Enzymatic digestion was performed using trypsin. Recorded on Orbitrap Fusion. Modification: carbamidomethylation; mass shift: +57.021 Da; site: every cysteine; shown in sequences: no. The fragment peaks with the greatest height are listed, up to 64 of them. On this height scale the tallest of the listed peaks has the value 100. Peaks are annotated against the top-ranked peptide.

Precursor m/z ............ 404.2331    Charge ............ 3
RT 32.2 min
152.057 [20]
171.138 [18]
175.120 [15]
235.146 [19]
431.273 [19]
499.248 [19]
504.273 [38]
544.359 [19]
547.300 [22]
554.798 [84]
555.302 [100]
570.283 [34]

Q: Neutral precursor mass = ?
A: Taking the proton mass 1.00728 off the m/z and then multiplying by 3 gives 1209.677 Da.

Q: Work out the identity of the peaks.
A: 175.120: y1, 431.273: y3, 544.359: y4, 499.248: b4, 570.283: b5

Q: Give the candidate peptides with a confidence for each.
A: RPMNAPLKQR (confident, 99%)

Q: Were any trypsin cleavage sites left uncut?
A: Missed cleavage count: 1; located after K8.

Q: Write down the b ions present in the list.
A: b4 and b5.

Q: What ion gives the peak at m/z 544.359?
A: The identity of the m/z 544.359 peak is y4: the last 4 residues (LKQR), charge 1+.